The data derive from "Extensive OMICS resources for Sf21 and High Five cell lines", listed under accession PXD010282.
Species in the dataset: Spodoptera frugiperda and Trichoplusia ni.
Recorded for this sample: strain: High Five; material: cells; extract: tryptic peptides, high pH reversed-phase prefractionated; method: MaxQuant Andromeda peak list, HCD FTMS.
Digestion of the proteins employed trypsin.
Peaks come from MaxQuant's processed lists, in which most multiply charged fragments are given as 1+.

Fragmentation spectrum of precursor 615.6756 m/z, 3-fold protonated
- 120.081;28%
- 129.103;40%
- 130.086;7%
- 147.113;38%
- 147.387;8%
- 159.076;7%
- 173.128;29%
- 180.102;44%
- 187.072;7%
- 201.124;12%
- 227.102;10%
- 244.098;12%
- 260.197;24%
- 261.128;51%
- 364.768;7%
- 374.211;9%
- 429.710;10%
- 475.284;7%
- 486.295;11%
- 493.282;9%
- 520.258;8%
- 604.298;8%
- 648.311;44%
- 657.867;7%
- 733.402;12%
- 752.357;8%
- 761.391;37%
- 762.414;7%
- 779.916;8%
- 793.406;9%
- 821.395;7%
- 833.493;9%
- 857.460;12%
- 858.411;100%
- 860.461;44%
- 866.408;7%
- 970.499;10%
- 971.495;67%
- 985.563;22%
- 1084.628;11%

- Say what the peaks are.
  120.081 -> Imm-F; 129.103 -> y1-H2O; 130.086 -> y1-NH3; 147.113 -> y1; 260.197 -> y2; 486.295 -> y4; 493.282 -> y8^2+; 520.258 -> b4; 648.311 -> b5; 733.402 -> a6; 761.391 -> b6; 793.406 -> b13^2+; 857.460 -> y7; 860.461 -> b7; 985.563 -> y8; 1084.628 -> y9

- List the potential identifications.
  RTDFQIVKEELPELK - almost certain, 99%

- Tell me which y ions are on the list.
  y1, y2, y4, y7, y8 and y9.